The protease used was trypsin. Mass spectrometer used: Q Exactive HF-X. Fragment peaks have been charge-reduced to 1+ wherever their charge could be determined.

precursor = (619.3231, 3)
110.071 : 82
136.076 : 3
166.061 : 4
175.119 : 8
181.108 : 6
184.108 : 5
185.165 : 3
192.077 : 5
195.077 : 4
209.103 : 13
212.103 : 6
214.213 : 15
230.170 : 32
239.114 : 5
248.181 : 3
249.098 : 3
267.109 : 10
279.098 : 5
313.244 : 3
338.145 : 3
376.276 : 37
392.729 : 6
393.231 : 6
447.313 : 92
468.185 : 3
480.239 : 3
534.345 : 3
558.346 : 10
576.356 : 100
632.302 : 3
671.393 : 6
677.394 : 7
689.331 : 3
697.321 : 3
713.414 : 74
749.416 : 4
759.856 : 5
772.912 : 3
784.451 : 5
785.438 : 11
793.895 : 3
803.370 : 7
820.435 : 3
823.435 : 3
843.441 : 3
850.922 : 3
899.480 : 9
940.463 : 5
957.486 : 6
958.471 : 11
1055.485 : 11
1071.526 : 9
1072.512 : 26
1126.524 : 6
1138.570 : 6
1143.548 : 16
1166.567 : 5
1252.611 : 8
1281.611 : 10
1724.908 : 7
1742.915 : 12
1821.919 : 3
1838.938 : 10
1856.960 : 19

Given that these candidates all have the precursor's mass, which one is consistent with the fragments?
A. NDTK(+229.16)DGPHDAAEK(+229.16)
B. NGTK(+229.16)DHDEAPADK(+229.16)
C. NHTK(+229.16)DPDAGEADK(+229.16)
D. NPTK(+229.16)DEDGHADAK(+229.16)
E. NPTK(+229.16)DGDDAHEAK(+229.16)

NPTK(+229.16)DGDDAHEAK(+229.16) (E). Matching the b and y ions to the spectrum gives 4 for A, 2 for B, 1 for C, 5 for D and 13 for E.

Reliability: near certain, 99%
Matched peaks:
- 110.07: Imm-H
- 181.11: AH-CO internal
- 184.11: a2
- 195.08: b2-NH3
- 209.10: AH internal
- 212.10: b2
- 230.17: whole tag
- 239.11: HE-CO internal
- 249.10: HE-H2O internal
- 267.11: HE internal
- 338.15: AHE internal
- 376.28: y1
- 392.73: y5^2+
- 393.23: y5^2+ M+1
- 447.31: y2
- 558.35: y3-H2O
- 576.36: y3
- 671.39: PTK(+229.16)D internal
- 713.41: y4
- 784.45: y5
- 785.44: b5
- 843.44: PTK(+229.16)DGD internal
- 899.48: y6
- 940.46: b7-NH3
- 957.49: b7
- 1055.49: b8-NH3
- 1071.53: y8
- 1072.51: b8
- 1126.52: b9-NH3
- 1143.55: b9